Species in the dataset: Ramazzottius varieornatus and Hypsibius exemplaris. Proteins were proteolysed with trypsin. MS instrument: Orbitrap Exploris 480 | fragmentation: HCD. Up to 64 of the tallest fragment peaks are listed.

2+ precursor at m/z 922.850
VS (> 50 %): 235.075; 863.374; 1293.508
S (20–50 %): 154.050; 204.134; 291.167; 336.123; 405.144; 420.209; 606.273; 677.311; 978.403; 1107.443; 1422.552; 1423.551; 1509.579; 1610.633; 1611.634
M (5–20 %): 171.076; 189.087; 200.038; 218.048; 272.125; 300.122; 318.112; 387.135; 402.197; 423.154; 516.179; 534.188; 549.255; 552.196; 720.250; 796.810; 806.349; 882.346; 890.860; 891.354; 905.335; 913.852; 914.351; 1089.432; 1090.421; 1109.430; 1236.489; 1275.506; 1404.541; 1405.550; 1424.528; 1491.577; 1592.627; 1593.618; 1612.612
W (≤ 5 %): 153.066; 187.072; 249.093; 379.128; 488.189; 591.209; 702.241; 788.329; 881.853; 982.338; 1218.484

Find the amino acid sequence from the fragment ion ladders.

The precursor at m/z 922.850 with charge 2+ has a neutral mass of 1843.685 Da.

The y-ion series, read from the C-terminus, with a start of 19.018 (water plus a proton):
y2 204.134: +185.116 = a gap consistent with G + K
y3 291.167: +87.033 = S
y4 420.209: +129.042 = E
y5 549.255: +129.046 = E
y6 606.273: +57.018 = G
y7 677.311: +71.038 = A
y8 806.349: +129.038 = E
y9 863.374: +57.025 = G
y10 978.403: +115.029 = D
y11 1107.443: +129.040 = E
y12 1236.489: +129.046 = E
y13 1293.508: +57.019 = G
y14 1422.552: +129.044 = E
y15 1509.579: +87.027 = S
y16 1610.633: +101.054 = T
MH+ minus the last y ion: 234.06 = a gap consistent with M(+15.99) + S

b series from the N-terminal end, starting value H+ (1.007):
b2 235.075: +234.068 = a gap consistent with M(+15.99) + S
b3 336.123: +101.048 = T
b4 423.154: +87.031 = S
b5 552.196: +129.042 = E
b? 982.338: +430.142 = an open gap

Combined: [234.068]TSEGEEDGEAGEES[185.116]. These steps give only the mass of each gap.

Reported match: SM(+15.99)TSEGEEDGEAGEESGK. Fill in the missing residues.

SM(+15.99) weighs 234.067, for the gap of 234.068.
GK weighs 185.116, for the gap of 185.116.
Calculated mass 1843.690 Da; observed 1843.685 Da.

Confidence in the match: 99%
Fragment matches: 204.134 y2, 291.167 y3, 420.209 y4, 549.255 y5, 606.273 y6, 677.311 y7, 806.349 y8, 863.374 y9, 978.403 y10, 1107.443 y11, 1236.489 y12, 1293.508 y13, 1422.552 y14, 1509.579 y15, 1610.633 y16, 235.075 b2, 336.123 b3, 423.154 b4, 552.196 b5, 982.338 b9, 402.197 y4-H2O, 1089.432 y11-H2O, 1090.421 y11-NH3, 1218.484 y12-H2O, 1275.506 y13-H2O, 1404.541 y14-H2O, 1491.577 y15-H2O, 1592.627 y16-H2O, 1593.618 y16-NH3, 796.810 y16-H2O^2, 171.076 b2-CH4SO, 272.125 b3-CH4SO, 318.112 b3-H2O, 405.144 b4-H2O, 534.188 b5-H2O, 591.209 b6-H2O, 720.250 b7-H2O, 913.852 prec-H2O^2, 187.072 internal EG, 189.087 internal TS, 249.093 internal M(+15.99)T, 914.351 prec-H2O^2 isotope, 1405.550 y14-H2O isotope, 1423.551 y14 isotope, 1611.634 y16 isotope